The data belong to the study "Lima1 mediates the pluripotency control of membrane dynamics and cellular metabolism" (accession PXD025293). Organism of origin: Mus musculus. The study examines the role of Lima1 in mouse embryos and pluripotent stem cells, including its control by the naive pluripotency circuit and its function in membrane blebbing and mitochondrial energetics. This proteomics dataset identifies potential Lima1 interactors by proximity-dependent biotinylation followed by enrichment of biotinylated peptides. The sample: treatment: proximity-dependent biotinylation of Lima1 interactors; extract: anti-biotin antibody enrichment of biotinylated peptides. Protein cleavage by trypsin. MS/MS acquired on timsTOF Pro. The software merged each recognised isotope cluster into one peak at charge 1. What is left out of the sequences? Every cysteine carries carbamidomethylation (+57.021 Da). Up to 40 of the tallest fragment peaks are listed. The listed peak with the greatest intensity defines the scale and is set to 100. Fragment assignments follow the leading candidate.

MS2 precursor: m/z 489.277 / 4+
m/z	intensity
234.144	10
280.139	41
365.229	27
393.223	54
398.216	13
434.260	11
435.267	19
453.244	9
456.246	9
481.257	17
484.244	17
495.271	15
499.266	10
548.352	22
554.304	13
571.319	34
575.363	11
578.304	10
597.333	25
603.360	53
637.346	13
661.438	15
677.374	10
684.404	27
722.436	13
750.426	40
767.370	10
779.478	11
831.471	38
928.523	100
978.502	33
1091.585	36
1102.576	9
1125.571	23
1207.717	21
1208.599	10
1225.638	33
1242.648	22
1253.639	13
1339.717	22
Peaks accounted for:
m/z 234.14: y2
m/z 280.14: b3
m/z 365.23: a4
m/z 393.22: b4
m/z 398.22: FLH internal
m/z 434.26: y4
m/z 495.27: PFLH internal
m/z 499.27: FLHT internal
m/z 571.32: y5
m/z 575.36: a6
m/z 603.36: b6
m/z 684.40: y6
m/z 722.44: a7
m/z 750.43: b7
m/z 831.47: y7
m/z 928.52: y8
m/z 1091.59: y9
Leading candidate: AAHIPLFLYPFLHTVSK (very strong)
Modified residues: none; Chemical formula: C97H144N22O21; Monoisotopic mass: 1953.0876 Da; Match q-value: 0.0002; Source protein: CCR4-NOT transcription complex subunit 9 (Cnot9, Q9JKY0); Location: 112-128; Measured neutral mass: 1953.079 Da; Cleavage: one end was not made by the enzyme; Order taken from the database: A1-H3, P5-L6, T14-V15, S16-K17